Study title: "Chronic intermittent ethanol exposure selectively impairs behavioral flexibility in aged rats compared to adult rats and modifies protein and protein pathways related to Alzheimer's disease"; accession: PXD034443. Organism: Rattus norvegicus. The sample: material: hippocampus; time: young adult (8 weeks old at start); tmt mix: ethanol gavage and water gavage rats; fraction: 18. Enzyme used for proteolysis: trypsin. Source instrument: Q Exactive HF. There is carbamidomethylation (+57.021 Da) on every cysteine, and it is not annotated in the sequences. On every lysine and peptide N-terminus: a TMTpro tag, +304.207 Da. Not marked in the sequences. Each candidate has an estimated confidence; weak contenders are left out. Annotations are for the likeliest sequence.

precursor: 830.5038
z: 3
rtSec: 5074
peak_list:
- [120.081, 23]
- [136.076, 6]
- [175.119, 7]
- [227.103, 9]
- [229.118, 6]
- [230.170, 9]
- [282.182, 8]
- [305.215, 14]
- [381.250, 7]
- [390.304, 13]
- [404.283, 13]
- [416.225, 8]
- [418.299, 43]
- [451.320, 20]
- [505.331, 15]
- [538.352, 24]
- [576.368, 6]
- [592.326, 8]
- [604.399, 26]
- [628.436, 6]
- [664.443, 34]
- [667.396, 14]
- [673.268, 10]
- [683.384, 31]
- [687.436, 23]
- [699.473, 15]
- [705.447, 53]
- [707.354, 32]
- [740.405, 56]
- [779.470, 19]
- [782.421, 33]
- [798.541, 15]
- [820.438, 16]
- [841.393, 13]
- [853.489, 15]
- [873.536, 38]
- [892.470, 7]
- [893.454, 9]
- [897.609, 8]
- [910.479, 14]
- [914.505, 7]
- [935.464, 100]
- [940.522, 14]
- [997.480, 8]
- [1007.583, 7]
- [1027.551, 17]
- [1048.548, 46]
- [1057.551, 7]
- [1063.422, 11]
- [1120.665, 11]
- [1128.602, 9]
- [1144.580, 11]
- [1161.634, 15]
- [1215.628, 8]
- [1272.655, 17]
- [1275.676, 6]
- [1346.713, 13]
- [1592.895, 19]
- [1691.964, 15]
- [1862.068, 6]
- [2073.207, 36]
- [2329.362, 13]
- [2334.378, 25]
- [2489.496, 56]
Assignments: y1 175.119, y3 664.443, y4 779.470, y6 1007.583, y7 1120.665, y12 1592.895, y13 1691.964, y15 1862.068, b1 418.299, b3 628.436, b4 699.473, b5 798.541, b6 897.609, a1 390.304, prec 2489.496, intact tag 305.215
Top hit: LPLAVVGSNTIIEVN[Deamidated]GKR (secure, 99%)
Molecular formula: C99[13C]14H195N25[15N]4O32
Mass error: +0.9 ppm
Bond coverage: 10 of 17
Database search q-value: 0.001
Precursor neutral mass: 2488.490 Da